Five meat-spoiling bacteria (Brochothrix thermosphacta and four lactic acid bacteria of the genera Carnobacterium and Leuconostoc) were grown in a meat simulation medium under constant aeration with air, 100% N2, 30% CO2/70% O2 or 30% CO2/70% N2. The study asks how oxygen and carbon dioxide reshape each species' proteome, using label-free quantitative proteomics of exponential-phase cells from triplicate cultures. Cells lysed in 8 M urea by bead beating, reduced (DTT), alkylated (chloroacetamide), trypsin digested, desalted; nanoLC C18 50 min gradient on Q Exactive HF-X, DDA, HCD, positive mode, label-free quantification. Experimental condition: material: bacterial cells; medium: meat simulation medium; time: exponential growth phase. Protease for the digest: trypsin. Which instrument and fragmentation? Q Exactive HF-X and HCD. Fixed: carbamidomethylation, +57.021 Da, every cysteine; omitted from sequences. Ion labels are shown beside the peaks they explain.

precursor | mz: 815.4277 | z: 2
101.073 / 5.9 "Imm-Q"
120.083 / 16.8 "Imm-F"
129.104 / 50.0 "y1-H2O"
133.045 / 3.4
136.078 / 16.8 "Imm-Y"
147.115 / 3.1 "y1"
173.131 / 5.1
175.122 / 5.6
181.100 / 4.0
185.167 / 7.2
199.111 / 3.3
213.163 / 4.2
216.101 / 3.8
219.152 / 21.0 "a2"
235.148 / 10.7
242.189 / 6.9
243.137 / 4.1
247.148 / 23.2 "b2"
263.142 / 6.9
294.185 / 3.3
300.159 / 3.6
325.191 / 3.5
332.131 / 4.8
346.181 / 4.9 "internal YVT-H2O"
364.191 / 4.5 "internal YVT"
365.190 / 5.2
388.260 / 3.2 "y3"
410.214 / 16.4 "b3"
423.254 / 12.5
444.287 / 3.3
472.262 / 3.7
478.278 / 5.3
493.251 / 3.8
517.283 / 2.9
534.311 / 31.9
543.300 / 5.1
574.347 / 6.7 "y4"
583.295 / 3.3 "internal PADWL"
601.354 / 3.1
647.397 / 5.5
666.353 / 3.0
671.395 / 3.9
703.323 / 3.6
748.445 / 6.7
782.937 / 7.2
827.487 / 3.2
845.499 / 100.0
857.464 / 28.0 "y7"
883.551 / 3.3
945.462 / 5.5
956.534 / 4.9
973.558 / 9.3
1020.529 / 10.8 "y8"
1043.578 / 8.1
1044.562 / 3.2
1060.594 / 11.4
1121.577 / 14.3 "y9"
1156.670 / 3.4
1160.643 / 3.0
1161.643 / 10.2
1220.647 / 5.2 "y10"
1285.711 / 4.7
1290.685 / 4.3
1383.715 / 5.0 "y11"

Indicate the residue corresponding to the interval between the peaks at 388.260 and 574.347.
Observed 186.087, residue mass 186.079, matched to tryptophan (W).

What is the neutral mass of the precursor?
First m/z − 1.00728, then × 2: 1628.841 Da.

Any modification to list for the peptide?
No reportable modification.

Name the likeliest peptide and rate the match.
FVYVTYPADWLQK, high
Likely co-fragmented peptide: VLKPGGLFACLETSQPTLPVYR, charge 3, m/z 816.13; its peaks: y1 175.122, b2 213.163, y4 534.311, y5 647.397, y6 748.445, y7 845.499, b9 883.551, y8 973.558, y9 1060.594, b11 1156.670, y10 1161.643, b12 1285.711, y11 1290.685